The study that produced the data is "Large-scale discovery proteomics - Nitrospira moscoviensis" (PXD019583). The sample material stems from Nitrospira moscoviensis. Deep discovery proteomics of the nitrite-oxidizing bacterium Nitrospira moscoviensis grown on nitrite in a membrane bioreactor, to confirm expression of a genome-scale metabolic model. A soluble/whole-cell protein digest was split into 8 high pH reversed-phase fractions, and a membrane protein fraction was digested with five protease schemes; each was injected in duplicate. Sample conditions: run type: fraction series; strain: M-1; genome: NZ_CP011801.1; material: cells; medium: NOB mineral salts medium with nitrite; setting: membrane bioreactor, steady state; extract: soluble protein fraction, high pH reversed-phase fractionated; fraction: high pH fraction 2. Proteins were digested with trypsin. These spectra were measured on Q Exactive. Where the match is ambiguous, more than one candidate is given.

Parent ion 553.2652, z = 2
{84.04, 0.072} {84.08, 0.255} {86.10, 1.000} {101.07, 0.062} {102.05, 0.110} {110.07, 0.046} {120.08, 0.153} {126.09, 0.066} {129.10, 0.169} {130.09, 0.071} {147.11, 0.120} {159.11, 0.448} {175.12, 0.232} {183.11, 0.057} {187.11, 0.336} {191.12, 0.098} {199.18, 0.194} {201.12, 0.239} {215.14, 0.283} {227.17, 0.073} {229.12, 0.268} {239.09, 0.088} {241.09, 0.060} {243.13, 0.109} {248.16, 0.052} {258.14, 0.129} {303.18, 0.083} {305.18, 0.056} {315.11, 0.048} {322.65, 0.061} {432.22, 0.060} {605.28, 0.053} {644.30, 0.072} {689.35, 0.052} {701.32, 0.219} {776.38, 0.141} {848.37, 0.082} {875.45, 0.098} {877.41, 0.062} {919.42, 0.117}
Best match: SVAFGPDEQR (0.99)
Calculated monoisotopic mass: 1104.5200 Da
Bond coverage: 7 of 9
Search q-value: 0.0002
Protein match: Putative (Glutamate-ammonia-ligase) adenylyltransferase, subunit A (Modular protein) (NITMOv2_1289, A0A0K2GAU2)
Residues: 146-155
Peaks accounted for: 84.04 [immonium E-H2O] | 101.07 [immonium Q] | 102.05 [immonium E] | 120.08 [immonium F] | 159.11 [a2] | 175.12 [y1] | 187.11 [b2] | 258.14 [b3] | 303.18 [y2] | 322.65 [y5 2+] | 432.22 [y3] | 644.30 [y5] | 701.32 [y6] | 919.42 [y8]